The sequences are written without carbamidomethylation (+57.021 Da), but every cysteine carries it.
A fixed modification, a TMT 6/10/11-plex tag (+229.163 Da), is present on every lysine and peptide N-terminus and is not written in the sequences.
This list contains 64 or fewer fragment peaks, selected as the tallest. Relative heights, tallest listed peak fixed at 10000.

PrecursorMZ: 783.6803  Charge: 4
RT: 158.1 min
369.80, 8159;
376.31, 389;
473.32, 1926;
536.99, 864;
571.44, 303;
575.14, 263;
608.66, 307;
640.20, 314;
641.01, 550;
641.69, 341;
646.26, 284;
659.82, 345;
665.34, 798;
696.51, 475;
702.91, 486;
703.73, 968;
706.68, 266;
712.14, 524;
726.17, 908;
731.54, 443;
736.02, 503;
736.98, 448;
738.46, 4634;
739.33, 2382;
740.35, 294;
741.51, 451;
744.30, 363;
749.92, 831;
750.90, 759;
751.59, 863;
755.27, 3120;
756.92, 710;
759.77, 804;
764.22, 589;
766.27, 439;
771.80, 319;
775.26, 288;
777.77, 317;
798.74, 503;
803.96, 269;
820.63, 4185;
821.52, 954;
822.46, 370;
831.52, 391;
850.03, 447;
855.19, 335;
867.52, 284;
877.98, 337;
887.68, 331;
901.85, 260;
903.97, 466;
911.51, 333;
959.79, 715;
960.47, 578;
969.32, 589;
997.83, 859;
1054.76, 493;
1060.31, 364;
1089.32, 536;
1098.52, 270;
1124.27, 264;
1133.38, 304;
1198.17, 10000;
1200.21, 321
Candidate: KQSTEPSIVMPS(+79.97)IGLSAEPPAPK
P(correct): 0.30
Runners-up: KQSTEPSIVMPSIGLS(+79.97)AEPPAPK (prob. 0.25); KQSTEPS(+79.97)IVMPSIGLSAEPPAPK (prob. 0.20); KQS(+79.97)TEPSIVMPSIGLSAEPPAPK (prob. 0.05)
Too few site-determining ions to place the modification firmly.
Source protein: Microtubule-associated protein 2 (Map2, P20357) | Residues: 236-258 | Organism: Mus musculus | Neutral mass: 3130.692 Da
Marked peaks, assuming the first: 376.31 is y1, 473.32 is y2, 738.46 is y5, 369.80 is y5^2, 867.52 is y6, 997.83 is b14^2, 739.33 is y5 iso1

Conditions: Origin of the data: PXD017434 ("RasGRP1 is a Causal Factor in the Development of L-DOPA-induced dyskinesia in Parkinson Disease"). The sample under study is from Mus musculus. Conditions of this sample: material: striatum; treatment: L-DOPA; extract: phosphopeptide enrichment (Fe-NTA). Proteolytic enzyme: trypsin. Spectra from Orbitrap Fusion, fragmentation method CID. Low-resolution MS/MS; allow 0.5 m/z on fragment masses.